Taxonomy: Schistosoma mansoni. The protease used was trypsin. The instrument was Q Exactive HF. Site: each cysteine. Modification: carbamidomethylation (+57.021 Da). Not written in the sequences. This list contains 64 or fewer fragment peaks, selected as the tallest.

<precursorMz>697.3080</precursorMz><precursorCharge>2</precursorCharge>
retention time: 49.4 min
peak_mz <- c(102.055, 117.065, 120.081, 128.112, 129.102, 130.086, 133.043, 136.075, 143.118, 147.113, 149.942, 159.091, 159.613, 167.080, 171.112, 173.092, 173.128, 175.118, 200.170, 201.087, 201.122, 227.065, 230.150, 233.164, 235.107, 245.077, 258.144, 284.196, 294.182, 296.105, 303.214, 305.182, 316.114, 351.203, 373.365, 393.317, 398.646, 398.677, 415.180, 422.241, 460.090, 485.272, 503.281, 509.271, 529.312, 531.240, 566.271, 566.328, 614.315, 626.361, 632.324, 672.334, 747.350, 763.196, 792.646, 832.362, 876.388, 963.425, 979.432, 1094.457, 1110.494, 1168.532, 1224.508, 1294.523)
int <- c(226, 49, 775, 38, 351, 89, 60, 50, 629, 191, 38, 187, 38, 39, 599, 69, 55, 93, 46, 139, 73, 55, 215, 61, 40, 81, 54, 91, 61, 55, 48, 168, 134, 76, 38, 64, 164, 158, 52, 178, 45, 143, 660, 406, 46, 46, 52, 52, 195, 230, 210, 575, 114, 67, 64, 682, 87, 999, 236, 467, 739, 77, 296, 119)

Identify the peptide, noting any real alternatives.
VAEDFCYSAGFK [99%]

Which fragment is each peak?
* 147.11 = y1 +K
* 294.18 = y2 +F
* 351.20 = y3 +G
* 422.24 = y4 +A
* 509.27 = y5 +S
* 672.33 = y6 +Y
* 832.36 = y7 +C
* 979.43 = y8 +F
* 1094.46 = y9 +D
* 1294.52 = y11 +AE
* 171.11 = b2 +VA
* 415.18 = b4 +ED
* 129.10 = y1-H2O
* 130.09 = y1-NH3
* 143.12 = a2
* 173.09 = int. AE-CO
* 201.09 = int. AE
* 227.07 = int. ED-H2O
* 245.08 = int. ED
* 316.11 = int. AED
* 102.06 = immonium E
* 120.08 = immonium F
* 133.04 = immonium C(cam)
* 136.08 = immonium Y
Likely also present: IGIFSEDEPTTGK (2+, m/z 697.34): b3 284.20, y3 305.18, y5 503.28, y6 632.32, y7 747.35, y8 876.39, y9 963.43, y10 1110.49